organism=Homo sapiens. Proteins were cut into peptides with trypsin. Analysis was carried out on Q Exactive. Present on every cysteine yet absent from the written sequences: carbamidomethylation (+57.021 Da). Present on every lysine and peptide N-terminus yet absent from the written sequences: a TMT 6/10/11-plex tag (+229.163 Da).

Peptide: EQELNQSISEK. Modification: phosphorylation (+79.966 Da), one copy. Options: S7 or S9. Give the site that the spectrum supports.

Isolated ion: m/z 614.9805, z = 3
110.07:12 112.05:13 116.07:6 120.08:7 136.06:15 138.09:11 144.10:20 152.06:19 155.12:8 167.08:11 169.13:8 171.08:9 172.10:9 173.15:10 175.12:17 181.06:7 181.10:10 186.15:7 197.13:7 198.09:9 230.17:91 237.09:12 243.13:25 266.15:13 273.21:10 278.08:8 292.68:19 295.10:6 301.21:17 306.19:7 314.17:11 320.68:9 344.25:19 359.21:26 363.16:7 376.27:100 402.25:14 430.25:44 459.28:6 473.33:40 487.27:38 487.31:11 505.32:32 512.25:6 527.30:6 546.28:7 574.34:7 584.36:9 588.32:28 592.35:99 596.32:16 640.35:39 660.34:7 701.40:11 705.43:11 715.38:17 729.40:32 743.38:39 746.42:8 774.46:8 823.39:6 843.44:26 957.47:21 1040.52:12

The site turns out to be S7: EQELNQS(ph)ISEK. Judged by y3 at 592.35 and y4 at 705.43, the fit is to S7 and not to S9.

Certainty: 99%
Labelled peaks: y1 (376.27) | y2 (505.32) | y3 (592.35) | y4 (705.43) | b1 (359.21) | b2 (487.27) | b4 (729.40) | b5 (843.44) | y2-H2O (487.31) | y3-H2O (574.34) | y5-H3PO4 (774.46) | b7-H3PO4 (1040.52) | a2 (459.28) | a3 (588.32) | a4 (701.40) | intact tag (230.17)